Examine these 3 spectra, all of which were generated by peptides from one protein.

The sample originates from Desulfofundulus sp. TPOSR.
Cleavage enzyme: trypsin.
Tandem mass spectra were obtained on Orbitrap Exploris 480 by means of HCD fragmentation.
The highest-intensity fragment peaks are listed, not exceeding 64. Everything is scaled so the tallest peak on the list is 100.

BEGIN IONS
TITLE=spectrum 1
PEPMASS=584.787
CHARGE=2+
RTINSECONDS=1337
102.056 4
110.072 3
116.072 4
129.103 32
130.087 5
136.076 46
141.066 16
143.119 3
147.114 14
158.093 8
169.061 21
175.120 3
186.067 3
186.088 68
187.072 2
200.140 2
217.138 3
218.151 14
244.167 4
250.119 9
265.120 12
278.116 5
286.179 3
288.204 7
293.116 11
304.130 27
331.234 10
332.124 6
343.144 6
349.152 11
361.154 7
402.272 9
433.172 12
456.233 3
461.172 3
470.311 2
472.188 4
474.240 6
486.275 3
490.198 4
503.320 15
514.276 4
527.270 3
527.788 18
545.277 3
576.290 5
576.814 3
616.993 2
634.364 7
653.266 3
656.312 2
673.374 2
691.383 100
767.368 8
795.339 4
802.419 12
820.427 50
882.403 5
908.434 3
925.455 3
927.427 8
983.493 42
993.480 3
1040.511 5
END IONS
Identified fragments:
- imm. E, 102.056
- y1-H2O, 129.103
- y1-NH3, 130.087
- imm. Y, 136.076
- y1, 147.114
- a2, 158.093
- b2-NH3, 169.061
- b2, 186.088
- int(EG), 187.072
- y2-H2O, 200.140
- y2, 218.151
- int(NY-CO), 250.119
- int(YE-CO), 265.120
- int(NY), 278.116
- int(TAL), 286.179
- int(YE), 293.116
- y3, 331.234
- b3-NH3, 332.124
- b3, 349.152
- int(GMTA), 361.154
- y4, 402.272
- b4-NH3, 461.172
- y5, 503.320
- y6, 634.364
- y7-H2O, 673.374
- y7, 691.383
- y8-H2O, 802.419
- y8, 820.427
- y9, 983.493
Best candidate: ANYEGMTALAK
How sure: 0.99

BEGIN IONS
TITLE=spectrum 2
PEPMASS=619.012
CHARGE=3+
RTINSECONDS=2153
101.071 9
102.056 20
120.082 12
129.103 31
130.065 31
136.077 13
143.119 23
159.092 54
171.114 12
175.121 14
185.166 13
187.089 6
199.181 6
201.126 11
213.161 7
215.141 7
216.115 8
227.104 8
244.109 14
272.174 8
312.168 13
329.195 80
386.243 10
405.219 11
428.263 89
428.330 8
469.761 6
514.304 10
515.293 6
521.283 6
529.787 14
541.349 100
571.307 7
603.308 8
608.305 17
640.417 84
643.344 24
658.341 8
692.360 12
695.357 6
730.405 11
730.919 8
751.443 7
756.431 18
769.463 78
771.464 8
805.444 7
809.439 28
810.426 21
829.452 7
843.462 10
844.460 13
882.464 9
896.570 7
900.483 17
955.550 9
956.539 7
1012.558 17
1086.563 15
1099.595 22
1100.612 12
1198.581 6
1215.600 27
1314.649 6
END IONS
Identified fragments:
- imm. Q, 101.071
- imm. E, 102.056
- imm. W, 159.092
- y1, 175.121
- int(VL-CO), 185.166
- int(LS), 201.126
- int(VL), 213.161
- int(GW-CO), 216.115
- int(GW), 244.109
- y2, 272.174
- y3-NH3, 312.168
- y3, 329.195
- b4, 386.243
- y4, 428.263
- y8-NH3++, 469.761
- b5, 514.304
- y5, 541.349
- b11++, 608.305
- y6, 640.417
- b6, 643.344
- y7-H2O, 751.443
- b7, 756.431
- y7, 769.463
- b8, 843.462
- b9-H2O, 882.464
- b9, 900.483
- y8, 955.550
- y9, 1012.558
- b10, 1086.563
- y10, 1099.595
- b11-NH3, 1198.581
- b11, 1215.600
Best candidate: SGKLQELSGWEVLVGPR
How sure: 0.99

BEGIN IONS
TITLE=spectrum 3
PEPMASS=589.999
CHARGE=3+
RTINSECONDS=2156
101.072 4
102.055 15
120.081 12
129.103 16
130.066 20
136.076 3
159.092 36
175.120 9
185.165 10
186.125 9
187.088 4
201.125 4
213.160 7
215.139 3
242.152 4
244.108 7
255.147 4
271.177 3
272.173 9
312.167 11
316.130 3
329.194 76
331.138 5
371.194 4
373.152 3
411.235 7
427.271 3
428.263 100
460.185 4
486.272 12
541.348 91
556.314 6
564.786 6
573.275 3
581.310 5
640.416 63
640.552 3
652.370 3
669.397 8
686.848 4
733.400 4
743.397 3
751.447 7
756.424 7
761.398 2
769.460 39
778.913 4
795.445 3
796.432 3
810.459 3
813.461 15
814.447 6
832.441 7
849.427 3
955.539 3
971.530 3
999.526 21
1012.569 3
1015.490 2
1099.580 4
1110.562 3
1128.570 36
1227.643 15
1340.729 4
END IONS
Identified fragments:
- imm. Q, 101.072
- imm. E, 102.055
- imm. W, 159.092
- y1, 175.120
- int(VL-CO), 185.165
- b2, 186.125
- int(LS), 201.125
- int(VL), 213.160
- int(LQ), 242.152
- int(GW), 244.108
- y2-NH3, 255.147
- y5++, 271.177
- y2, 272.173
- y3-NH3, 312.167
- int(WE), 316.130
- y3, 329.194
- int(LQE), 371.194
- int(GWE), 373.152
- y4-NH3, 411.235
- b4, 427.271
- y4, 428.263
- int(SGWE), 460.185
- y5, 541.348
- b5, 556.314
- b10++, 564.786
- y6, 640.416
- b6-NH3, 652.370
- b6, 669.397
- y7-H2O, 751.447
- b7, 756.424
- y7, 769.460
- b8-H2O, 795.445
- b8-NH3, 796.432
- y8, 955.539
- a9, 971.530
- b9, 999.526
- y9, 1012.569
- b10-H2O, 1110.562
- b10, 1128.570
- b11, 1227.643
- b12, 1340.729
Best candidate: GKLQELSGWEVLVGPR
How sure: 0.95

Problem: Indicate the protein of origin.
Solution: CO-methylating acetyl-CoA synthase corrinoid iron-sulfur protein large subunit (SAMN02745219_00979, A0A1M6DNA6, Desulfofundulus thermosubterraneus).

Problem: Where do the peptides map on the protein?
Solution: ANYEGMTALAK (188-198), SGKLQELSGWEVLVGPR (414-430), GKLQELSGWEVLVGPR (415-430).

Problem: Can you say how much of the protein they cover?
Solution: Residues covered: 28; residues in the protein: 445; coverage: 6%.